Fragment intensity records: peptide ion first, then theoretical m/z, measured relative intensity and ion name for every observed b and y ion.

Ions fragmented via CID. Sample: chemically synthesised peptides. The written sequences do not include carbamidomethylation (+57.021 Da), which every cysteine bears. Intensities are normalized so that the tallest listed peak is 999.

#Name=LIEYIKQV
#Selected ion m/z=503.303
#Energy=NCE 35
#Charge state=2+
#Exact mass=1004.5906
m/z	abundance	Annotation
227.175	360	b2
244.166	30	y4 2+
246.145	60	y2
356.218	150	b3
374.240	260	y3
390.219	30	y6 2+
444.763	220	b7 2+
446.761	40	y7 2+
487.324	180	y4
519.281	110	b4
632.365	240	b5
650.387	260	y5
760.460	130	b6
779.430	999	y6
888.519	210	b7
892.514	20	y7
$$$$

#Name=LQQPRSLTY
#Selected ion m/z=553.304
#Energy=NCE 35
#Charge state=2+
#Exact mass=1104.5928
m/z	abundance	Annotation
182.081	70	y1
242.150	470	b2
283.129	160	y2
370.208	270	b3
412.243	30	b7 2+
432.732	40	y7 2+
462.767	400	b8 2+
483.245	10	y4
496.762	80	y8 2+
623.362	40	b5
639.346	20	y5
710.394	20	b6
736.399	929	y6
823.478	290	b7
864.457	999	y7
924.526	150	b8
$$$$

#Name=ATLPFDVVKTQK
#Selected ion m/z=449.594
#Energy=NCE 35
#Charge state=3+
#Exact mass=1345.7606
m/z	abundance	Annotation
173.092	100	b2
286.176	20	b3
351.729	30	y6 2+
482.777	20	y8 2+
531.303	999	y9 2+
587.845	819	y10 2+
638.369	80	y11 2+
$$$$

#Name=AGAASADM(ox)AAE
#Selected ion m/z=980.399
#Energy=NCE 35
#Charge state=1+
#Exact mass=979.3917
m/z	abundance	Annotation
290.135	10	y3
429.209	10	b6
437.170	40	y4
544.236	100	b7
552.197	130	y5
623.234	70	y6
691.272	190	b8
710.266	230	y7
762.309	579	b9
781.303	130	y8
833.346	999	b10
852.340	80	y9
909.362	10	y10
$$$$

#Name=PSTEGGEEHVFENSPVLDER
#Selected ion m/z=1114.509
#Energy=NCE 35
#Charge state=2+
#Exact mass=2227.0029
m/z	abundance	Annotation
415.182	20	b4
419.188	30	y3
512.223	20	b10 2+
532.273	50	y4
603.293	10	y10 2+
631.341	30	y5
658.268	60	b7
721.357	30	y12 2+
728.394	290	y6
750.815	20	b14 2+
785.878	20	y13 2+
787.310	120	b8
799.342	40	b15 2+
815.426	220	y7
850.400	10	y14 2+
878.910	30	y15 2+
907.421	180	y16 2+
924.369	350	b9
929.469	340	y8
962.932	40	b18 2+
971.943	120	y17 2+
1022.466	180	y18 2+
1023.438	689	b10
1027.453	20	b19 2+
1058.511	320	y9
1065.982	130	y19 2+
1170.506	250	b11
1205.580	999	y10
1299.549	310	b12
1304.648	380	y11
1413.592	160	b13
1441.707	420	y12
1500.624	170	b14
1570.750	200	y13
1597.677	20	b15
1696.745	70	b16
1699.792	40	y14
1756.814	40	y15
1809.829	90	b17
1813.835	60	y16
1924.856	430	b18
$$$$

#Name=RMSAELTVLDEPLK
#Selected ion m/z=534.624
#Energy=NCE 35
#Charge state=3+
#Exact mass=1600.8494
m/z	abundance	Annotation
223.613	32	b4 2+
243.650	48	y4 2+
288.149	32	b2
301.163	32	y5 2+
344.676	32	b6 2+
357.250	129	y3
375.181	16	b3
395.200	226	b7 2+
407.239	161	y7 2+
444.734	628	b8 2+
446.218	81	b4
457.763	129	y8 2+
486.292	129	y4
501.276	596	b9 2+
514.305	242	y9 2+
558.790	97	b10 2+
575.261	274	b5
578.827	32	y10 2+
601.319	435	y5
614.345	97	y11 2+
623.311	97	b11 2+
657.861	48	y12 2+
671.837	387	b12 2+
688.345	145	b6
714.403	999	y6
723.381	32	y13 2+
728.379	596	b13 2+
789.392	145	b7
813.472	81	y7
888.461	81	b8
914.519	16	y8
$$$$